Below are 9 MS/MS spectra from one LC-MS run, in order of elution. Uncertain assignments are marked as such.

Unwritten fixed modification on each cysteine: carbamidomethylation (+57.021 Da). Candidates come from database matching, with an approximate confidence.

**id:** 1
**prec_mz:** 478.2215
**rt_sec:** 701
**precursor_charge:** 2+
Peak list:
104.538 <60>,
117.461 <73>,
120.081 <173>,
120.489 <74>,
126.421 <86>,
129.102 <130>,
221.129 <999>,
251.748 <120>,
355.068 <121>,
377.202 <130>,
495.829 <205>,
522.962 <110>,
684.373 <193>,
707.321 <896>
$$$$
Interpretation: TFSDQTEK (prob. 90%)
Cleavages seen: 2 of 7
Residues the ladder does not order: T1-F2, S3-Q5, T6-K8
Marked peaks:
- 377.202: y3+
- 707.321: y6+
- 129.102: y1-H2O+
- 221.129: a2+
- 120.081: immonium F

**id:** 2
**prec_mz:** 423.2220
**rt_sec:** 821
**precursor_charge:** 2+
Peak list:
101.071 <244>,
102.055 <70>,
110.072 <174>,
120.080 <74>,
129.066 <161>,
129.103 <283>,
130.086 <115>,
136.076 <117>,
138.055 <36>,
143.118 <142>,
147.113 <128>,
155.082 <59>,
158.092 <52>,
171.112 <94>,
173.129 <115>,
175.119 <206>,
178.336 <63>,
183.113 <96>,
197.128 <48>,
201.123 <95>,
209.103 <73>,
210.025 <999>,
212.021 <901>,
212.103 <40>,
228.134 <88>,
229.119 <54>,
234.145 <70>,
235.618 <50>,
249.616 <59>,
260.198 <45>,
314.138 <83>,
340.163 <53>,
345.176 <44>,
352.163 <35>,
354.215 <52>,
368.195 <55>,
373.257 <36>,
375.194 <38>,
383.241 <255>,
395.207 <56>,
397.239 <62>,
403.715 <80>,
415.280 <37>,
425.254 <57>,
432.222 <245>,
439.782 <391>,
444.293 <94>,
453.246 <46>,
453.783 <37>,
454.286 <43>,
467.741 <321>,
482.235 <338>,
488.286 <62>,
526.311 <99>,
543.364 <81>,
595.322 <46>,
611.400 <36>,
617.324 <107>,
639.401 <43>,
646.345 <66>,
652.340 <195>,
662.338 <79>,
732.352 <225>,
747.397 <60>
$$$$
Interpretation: IDELAER (prob. 90%)
Cleavages seen: 5 of 6
Residues the ladder does not order: A5-E6
Marked peaks:
- 175.119: y1+
- 375.194: y3+
- 488.286: y4+
- 617.324: y5+
- 732.352: y6+
- 229.119: b2+
- 158.092: y1-NH3+
- 201.123: a2+
- 102.055: immonium E

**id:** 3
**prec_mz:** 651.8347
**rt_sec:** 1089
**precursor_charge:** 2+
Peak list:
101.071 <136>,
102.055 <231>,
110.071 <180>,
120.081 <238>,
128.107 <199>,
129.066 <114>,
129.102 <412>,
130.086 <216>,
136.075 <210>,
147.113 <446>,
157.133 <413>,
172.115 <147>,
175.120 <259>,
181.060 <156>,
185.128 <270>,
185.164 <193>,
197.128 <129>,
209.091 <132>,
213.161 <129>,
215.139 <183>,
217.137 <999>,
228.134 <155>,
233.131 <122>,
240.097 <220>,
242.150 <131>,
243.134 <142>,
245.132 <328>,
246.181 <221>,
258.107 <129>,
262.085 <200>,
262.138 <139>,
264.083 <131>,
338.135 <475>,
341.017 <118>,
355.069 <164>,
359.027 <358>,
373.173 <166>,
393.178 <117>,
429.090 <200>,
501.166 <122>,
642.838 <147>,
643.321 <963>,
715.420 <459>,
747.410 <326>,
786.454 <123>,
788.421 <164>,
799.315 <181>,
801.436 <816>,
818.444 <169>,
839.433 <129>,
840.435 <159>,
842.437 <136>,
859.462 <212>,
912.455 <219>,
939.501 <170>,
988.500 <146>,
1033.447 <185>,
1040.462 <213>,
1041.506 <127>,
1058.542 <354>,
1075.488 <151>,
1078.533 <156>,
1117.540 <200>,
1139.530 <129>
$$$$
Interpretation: MIEQPELSVEK (prob. 65%); alternatively something else (prob. 35%)
Marked peaks:
- 147.113: y1+
- 801.436: y7+
- 1058.542: y9+
- 245.132: b2+
- 129.102: y1-H2O+
- 130.086: y1-NH3+
- 912.455: y8-NH3+
- 1041.506: y9-NH3+
- 1139.530: b10-NH3+
- 217.137: a2+
- 642.838: p-H2O++
- 643.321: p-NH3++
- 101.071: immonium Q
- 102.055: immonium E

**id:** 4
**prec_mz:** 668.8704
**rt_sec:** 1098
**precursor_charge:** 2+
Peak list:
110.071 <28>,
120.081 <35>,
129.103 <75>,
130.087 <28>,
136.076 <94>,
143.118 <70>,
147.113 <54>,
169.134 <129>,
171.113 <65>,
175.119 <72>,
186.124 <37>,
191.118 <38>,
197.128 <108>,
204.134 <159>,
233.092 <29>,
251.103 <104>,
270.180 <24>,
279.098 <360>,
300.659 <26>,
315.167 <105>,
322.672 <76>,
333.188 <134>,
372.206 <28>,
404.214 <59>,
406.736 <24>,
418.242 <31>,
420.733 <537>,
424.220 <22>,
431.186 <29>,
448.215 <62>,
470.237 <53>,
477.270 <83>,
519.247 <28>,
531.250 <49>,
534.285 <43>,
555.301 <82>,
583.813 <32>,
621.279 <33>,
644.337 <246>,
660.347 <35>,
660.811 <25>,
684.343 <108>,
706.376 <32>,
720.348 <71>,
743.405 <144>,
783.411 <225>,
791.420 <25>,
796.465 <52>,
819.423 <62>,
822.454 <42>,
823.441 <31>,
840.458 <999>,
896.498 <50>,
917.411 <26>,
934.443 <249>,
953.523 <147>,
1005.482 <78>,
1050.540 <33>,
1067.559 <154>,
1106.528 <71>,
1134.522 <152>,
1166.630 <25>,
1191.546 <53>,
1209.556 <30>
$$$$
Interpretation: GLVNGIVEHTAAR (prob. 99%)
Cleavages seen: 9 of 12
Residues the ladder does not order: G1-L2, T10-A12
Marked peaks:
- 175.119: y1+
- 418.242: y4+
- 555.301: y5+
- 684.343: y6+
- 783.411: y7+
- 896.498: y8+
- 953.523: y9+
- 1067.559: y10+
- 534.285: y10++
- 1166.630: y11+
- 583.813: y11++
- 171.113: b2+
- 270.180: b3+
- 1050.540: y10-NH3+
- 424.220: b5-NH3+
- 143.118: a2+
- 110.071: immonium H

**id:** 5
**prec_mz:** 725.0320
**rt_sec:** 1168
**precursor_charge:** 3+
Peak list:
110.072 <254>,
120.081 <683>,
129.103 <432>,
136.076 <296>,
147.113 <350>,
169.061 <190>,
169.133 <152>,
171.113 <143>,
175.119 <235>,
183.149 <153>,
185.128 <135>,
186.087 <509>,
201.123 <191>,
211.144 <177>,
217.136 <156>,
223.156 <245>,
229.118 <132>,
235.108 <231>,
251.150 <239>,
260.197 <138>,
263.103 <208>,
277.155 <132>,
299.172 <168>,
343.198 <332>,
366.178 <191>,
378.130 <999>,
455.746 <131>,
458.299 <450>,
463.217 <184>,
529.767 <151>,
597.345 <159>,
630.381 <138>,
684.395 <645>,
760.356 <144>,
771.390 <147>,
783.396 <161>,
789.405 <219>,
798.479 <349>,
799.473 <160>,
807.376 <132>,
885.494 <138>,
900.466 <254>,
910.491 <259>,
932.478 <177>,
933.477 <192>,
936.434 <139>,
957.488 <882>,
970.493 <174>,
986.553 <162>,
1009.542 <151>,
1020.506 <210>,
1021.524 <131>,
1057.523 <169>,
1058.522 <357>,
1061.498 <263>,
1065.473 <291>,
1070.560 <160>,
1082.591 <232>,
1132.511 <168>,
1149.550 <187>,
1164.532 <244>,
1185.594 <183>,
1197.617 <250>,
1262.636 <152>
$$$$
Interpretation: RVNQVGQQVVEETNAMSQR (prob. 90%)
Cleavages seen: 8 of 18
Residues the ladder does not order: R1-V5, T13-Q18
Marked peaks:
- 175.119: y1+
- 807.376: y7+
- 936.434: y8+
- 1065.473: y9+
- 1164.532: y10+
- 760.356: y13++
- 597.345: b5+
- 299.172: b5++
- 910.491: b8+
- 455.746: b8++
- 1009.542: b9+
- 120.081: b2-NH3++

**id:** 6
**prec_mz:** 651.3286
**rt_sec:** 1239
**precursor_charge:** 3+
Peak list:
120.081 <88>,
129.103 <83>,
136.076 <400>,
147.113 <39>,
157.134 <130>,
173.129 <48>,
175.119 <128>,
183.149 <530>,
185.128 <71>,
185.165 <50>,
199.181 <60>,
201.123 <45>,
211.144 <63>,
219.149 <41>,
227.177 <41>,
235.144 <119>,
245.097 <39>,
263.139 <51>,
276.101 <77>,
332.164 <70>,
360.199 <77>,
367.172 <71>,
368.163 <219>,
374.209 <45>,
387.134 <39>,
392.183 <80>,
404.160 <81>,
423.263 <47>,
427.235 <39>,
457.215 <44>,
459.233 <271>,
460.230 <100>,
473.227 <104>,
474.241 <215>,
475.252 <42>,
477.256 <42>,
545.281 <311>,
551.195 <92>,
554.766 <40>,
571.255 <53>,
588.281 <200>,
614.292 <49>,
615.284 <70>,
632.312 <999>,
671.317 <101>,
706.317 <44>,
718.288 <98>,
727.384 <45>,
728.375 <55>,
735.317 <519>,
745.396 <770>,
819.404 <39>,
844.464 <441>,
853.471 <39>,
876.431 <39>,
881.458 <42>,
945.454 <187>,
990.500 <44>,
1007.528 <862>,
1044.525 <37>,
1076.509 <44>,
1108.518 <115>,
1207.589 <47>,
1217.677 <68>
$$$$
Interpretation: ALM(+15.99)QQM(+15.99)PIYVLSANGQR (prob. 99%)
Cleavages seen: 12 of 16
Residues the ladder does not order: A1-L2, P7-I8, G15-Q16
Marked peaks:
- 175.119: y1+
- 360.199: y3+
- 474.241: y4+
- 545.281: y5+
- 632.312: y6+
- 745.396: y7+
- 844.464: y8+
- 1007.528: y9+
- 185.128: b2+
- 332.164: b3+
- 588.281: b5+
- 735.317: b6+
- 945.454: b8+
- 1108.518: b9+
- 1207.589: b10+
- 457.215: y4-NH3+
- 615.284: y6-NH3+
- 727.384: y7-H2O+
- 728.375: y7-NH3+
- 990.500: y9-NH3+
- 571.255: b5-NH3+
- 671.317: b6-CH4SO+
- 718.288: b6-NH3+
- 881.458: b8-CH4SO+
- 1044.525: b9-CH4SO+
- 157.134: a2+
- 173.129: int LS-CO
- 183.149: int PI-CO
- 201.123: int LS
- 211.144: int PI
- 235.144: int YV-CO
- 245.097: int M(+15.99)P
- 263.139: int YV
- 276.101: int M(+15.99)Q
- 374.209: int PIY
- 404.160: int M(+15.99)QQ
- 551.195: int M(+15.99)QQM(+15.99)
- 136.076: immonium Y

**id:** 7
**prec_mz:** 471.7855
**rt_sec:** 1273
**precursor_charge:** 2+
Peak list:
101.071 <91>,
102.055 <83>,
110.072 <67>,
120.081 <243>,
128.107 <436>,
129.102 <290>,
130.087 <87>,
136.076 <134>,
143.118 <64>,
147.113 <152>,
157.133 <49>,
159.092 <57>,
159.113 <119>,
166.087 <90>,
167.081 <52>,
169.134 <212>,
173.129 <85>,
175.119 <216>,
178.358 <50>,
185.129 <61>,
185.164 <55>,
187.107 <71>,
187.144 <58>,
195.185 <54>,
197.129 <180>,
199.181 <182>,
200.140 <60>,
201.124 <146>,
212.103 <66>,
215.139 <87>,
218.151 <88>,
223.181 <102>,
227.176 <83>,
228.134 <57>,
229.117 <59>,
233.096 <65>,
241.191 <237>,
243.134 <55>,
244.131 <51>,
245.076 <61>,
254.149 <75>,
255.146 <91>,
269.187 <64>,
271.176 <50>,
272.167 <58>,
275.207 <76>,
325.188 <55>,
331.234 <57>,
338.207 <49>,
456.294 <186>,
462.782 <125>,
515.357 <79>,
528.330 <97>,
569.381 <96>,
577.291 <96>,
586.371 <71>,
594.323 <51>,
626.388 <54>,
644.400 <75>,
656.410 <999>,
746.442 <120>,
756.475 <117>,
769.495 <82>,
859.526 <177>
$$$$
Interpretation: QGLEALLAK (prob. 90%)
Cleavages seen: 5 of 8
Residues the ladder does not order: Q1-L3, A5-L6
Marked peaks:
- 147.113: y1+
- 218.151: y2+
- 331.234: y3+
- 515.357: y5+
- 644.400: y6+
- 129.102: y1-H2O+
- 130.087: y1-NH3+
- 200.140: y2-H2O+
- 201.124: y2-NH3+
- 626.388: y6-H2O+
- 594.323: b6-H2O+
- 101.071: a1+
- 271.176: a3+
- 462.782: p-H2O++
- 102.055: immonium E

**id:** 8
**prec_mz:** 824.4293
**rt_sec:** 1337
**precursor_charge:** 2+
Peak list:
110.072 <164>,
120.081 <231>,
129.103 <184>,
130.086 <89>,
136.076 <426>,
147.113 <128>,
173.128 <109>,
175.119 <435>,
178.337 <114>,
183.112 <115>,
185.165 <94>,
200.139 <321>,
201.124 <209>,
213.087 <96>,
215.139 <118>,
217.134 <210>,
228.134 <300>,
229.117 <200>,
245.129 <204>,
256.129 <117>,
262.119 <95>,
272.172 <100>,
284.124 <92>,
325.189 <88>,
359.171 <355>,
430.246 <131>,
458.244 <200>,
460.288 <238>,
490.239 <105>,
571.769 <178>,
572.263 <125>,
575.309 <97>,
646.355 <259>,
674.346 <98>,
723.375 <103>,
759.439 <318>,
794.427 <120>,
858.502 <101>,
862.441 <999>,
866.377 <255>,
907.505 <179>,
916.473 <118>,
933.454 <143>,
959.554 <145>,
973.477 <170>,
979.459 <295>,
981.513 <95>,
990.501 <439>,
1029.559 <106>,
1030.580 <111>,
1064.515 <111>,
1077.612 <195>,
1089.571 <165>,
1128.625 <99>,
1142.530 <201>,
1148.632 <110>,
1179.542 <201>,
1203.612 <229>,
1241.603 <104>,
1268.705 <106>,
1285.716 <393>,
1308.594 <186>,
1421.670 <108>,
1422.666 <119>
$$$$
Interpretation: ISPFNVQPFNTVER (prob. 90%)
Cleavages seen: 6 of 13
Residues the ladder does not order: I1-S2, P3-F4, P8-E13
Marked peaks:
- 175.119: y1+
- 862.441: y7+
- 990.501: y8+
- 1089.571: y9+
- 1203.612: y10+
- 201.124: b2+
- 973.477: y8-NH3+
- 183.112: b2-H2O+
- 173.128: a2+
- 325.189: int VQP
- 359.171: int PFN
- 120.081: immonium F
Apparently also in the isolation window: HSIM(+15.99)ENQMDGSVVLEITAETPR (3+), giving y2+ 272.172, y6+ 674.346, y8+ 916.473, y9+ 1029.559, y10+ 1128.625

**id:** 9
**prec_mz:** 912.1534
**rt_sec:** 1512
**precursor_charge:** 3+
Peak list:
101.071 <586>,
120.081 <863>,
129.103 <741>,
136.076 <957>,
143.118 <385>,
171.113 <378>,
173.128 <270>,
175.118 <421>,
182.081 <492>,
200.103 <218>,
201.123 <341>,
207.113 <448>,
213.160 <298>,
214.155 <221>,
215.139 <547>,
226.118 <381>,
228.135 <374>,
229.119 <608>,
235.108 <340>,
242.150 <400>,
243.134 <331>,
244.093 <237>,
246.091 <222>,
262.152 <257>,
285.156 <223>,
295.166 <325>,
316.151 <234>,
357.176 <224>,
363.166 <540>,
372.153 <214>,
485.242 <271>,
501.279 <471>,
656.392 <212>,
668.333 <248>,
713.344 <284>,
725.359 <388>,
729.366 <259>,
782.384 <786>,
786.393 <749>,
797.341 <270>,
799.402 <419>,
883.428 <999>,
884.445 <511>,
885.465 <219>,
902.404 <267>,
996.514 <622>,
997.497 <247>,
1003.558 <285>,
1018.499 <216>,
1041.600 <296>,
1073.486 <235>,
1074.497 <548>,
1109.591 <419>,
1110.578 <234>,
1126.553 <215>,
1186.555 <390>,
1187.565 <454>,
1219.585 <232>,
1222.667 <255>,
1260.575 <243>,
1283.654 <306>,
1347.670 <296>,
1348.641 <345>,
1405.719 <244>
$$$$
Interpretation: AVVSQWIADETIQAILITGGTGFTSR (prob. 90%)
Cleavages seen: 10 of 25
Residues the ladder does not order: A1-V2, V3-A14, T21-T24
Marked peaks:
- 175.118: y1+
- 262.152: y2+
- 668.333: y6+
- 725.359: y7+
- 782.384: y8+
- 883.428: y9+
- 996.514: y10+
- 1109.591: y11+
- 1222.667: y12+
- 171.113: b2+
- 143.118: a2+
- 363.166: int GTGF
- 101.071: immonium Q
- 120.081: immonium F

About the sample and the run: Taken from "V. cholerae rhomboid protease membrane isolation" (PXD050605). Source organism: Vibrio cholerae O1 biovar El Tor str. N16961. Cells lysed by French Press, membranes pelleted by ultracentrifugation, SDS-PAGE gel cut into 10 bands, in-gel trypsin digestion, nanoLC-MS/MS on Orbitrap Fusion Lumos, data-dependent acquisition. The proteins were cleaved with trypsin. These spectra were measured on Orbitrap Fusion Lumos.